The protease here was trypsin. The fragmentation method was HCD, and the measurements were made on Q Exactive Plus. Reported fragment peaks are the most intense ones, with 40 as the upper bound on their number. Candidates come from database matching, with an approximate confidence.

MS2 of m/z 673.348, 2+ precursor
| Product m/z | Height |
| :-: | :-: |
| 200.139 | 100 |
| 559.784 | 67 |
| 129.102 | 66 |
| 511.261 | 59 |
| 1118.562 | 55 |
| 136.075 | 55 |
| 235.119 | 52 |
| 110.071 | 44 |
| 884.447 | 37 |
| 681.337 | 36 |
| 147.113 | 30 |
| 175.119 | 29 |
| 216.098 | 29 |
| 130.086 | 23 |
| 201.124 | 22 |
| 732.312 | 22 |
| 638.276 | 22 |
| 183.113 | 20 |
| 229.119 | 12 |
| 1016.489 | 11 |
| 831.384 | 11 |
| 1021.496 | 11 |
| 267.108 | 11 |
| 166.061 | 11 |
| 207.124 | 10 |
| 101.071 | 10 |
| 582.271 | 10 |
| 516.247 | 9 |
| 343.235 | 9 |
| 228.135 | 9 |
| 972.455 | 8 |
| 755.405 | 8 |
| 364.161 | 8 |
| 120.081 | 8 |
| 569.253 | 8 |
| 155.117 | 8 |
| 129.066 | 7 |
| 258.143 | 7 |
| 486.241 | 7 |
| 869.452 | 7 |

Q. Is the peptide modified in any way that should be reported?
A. No modifications to list.

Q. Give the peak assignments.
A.
- 147.113: y1
- 755.405: y6
- 884.447: y7
- 1021.496: y8
- 511.261: y8^2
- 1118.562: y9
- 559.784: y9^2
- 228.135: b2
- 129.102: y1-H2O
- 130.086: y1-NH3
- 258.143: y2-NH3
- 200.139: a2
- 207.124: int(PH-CO)
- 235.119: int(PH)
- 267.108: int(HE)
- 364.161: int(PHE)
- 681.337: int(PHEAFV)
- 101.071: Imm-Q
- 110.071: Imm-H
- 120.081: Imm-F
- 136.075: Imm-Y

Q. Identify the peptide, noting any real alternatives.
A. NIPHEAFVYQK
Posterior probability: 99%